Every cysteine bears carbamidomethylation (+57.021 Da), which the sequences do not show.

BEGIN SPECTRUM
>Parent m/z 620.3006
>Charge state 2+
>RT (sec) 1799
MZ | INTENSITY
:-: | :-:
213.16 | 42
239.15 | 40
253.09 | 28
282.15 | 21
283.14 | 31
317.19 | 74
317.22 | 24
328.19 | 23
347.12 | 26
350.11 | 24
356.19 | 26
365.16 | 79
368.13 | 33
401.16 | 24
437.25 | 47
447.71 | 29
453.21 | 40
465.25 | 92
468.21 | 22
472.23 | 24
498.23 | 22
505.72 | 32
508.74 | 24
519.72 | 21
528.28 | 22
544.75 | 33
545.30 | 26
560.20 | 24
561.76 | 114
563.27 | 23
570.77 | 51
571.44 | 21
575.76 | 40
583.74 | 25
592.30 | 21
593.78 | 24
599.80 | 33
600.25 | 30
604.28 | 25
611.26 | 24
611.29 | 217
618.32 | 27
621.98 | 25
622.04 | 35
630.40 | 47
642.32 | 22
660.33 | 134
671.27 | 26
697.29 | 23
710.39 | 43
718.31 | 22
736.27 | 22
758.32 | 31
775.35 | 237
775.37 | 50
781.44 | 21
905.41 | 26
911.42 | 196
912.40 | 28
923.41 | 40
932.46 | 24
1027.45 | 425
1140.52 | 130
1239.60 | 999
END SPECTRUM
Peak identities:
- 213.16: b2
- 253.09: int DH
- 317.19: y3
- 328.19: b3
- 437.25: a4
- 447.71: y8-H2O++
- 453.21: b8-H2O++
- 465.25: b4
- 505.72: y9-NH3++
- 528.28: y5-NH3
- 545.30: y5
- 561.76: y10-H2O++
- 570.77: y10++
- 611.29: p-H2O++
- 642.32: y6-H2O
- 660.33: y6
- 758.32: y7-NH3
- 775.35: y7
- 905.41: b8-H2O
- 912.40: y8
- 923.41: b8
- 1027.45: y9
- 1140.52: y10
- 1239.60: p
Sequence: VLDHDDLDAAR (prob. 0.99)
PTMs: none; Calculated monoisotopic mass: 1238.5891 Da; Error: -2.0 ppm; Explained intensity: 69%; Bonds covered: 7 of 10; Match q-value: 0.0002; Protein match: YbjN domain-containing protein (CCNA_00867, A0A0H3C5S4); Residues: 63-73; Measured neutral mass: 1238.587 Da; Residues the ladder does not order: L7-D8, A9-R11

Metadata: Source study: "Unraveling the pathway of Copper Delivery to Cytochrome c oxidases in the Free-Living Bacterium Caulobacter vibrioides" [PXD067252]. Derived from Caulobacter vibrioides NA1000. Conditions of this sample: strain: NA1000; material: whole cells. The peptides come from proteins digested with trypsin. The mass spectrometer used for acquisition was timsTOF Pro.